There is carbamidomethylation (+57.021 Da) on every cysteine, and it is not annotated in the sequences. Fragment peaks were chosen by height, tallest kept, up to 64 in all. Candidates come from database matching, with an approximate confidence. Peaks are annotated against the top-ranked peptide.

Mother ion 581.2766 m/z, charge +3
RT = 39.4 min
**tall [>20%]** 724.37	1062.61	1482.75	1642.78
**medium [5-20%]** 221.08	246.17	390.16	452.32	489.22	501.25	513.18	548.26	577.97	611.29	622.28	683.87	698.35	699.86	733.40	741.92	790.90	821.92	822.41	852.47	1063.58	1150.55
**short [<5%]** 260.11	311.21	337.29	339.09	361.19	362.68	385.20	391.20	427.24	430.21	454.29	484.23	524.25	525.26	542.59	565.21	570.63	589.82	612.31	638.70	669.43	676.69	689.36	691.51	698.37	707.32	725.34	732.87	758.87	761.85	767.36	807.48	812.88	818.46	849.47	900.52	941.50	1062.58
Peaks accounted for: y3 = 361.19; y4 = 524.25; y5 = 611.29; y6 = 724.37; y6++ = 362.68; y7 = 852.47; y9 = 1062.58; y12++ = 698.35; y13 = 1482.75; y14 = 1642.78; y14+++ = 548.26; b5 = 565.21; y12-H2O++ = 689.36; y13-H2O++ = 732.87; y14-H2O++ = 812.88; internal PLKL = 452.32
Putative IDs:
1) VCSSMDPLKLSYDAR: secure, 99%
Modified residues: only the fixed ones | Chemical formula: C73H120N20O25S2 | Calculated mass: 1740.8175 Da | Explained intensity: 52% | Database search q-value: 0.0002 | Observed mass: 1740.808 Da | Residues whose order the peaks leave open: S4-M5, P7-L8, D13-R15

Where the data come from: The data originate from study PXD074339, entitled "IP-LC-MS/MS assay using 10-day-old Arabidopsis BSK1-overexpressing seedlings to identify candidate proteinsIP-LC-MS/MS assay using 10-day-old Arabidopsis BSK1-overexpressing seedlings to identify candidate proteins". Organism: Arabidopsis thaliana. Conditions of this sample: material: seedlings; time: 10 days; extract: anti-GFP immunoprecipitation. The peptides come from proteins digested with trypsin. MS2 spectra: CID, acquired on timsTOF Pro.